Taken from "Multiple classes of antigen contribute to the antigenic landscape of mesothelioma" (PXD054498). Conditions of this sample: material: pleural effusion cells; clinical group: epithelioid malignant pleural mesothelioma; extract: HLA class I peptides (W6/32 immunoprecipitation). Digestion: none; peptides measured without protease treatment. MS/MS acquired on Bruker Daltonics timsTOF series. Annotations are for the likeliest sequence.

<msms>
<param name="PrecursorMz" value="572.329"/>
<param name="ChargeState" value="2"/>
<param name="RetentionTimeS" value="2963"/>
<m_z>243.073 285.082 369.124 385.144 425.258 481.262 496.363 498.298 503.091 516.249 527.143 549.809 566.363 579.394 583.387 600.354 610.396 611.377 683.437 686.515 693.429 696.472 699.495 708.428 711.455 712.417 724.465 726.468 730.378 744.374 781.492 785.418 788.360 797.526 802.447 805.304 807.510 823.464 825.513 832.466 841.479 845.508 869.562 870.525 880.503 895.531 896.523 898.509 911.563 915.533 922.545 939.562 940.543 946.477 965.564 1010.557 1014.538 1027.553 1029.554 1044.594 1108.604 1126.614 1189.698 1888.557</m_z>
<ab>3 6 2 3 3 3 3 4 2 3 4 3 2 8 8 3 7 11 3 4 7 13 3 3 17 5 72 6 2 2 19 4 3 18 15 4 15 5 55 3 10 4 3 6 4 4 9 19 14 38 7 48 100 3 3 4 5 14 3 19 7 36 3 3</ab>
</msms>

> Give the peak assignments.
802.45 y6, 915.53 y7 +L, 498.30 b4, 611.38 b5 +I, 724.47 b6 +L, 825.51 b7 +T, 939.56 b8 +N, 516.25 y4-NH3, 785.42 y6-NH3, 898.51 y7-NH3, 1027.55 y8-NH3, 807.51 b7-H2O, 583.39 a5, 696.47 a6, 797.53 a7, 911.56 a8, 496.36 int. LRIL

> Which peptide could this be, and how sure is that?
1. VELRILTNW (prob. 99%)

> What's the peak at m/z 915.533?
The ion observed at m/z 915.533 is y7. It represents the last 7 residues (LRILTNW), charge 1+.

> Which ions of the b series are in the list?
b4, b5, b6, b7 and b8.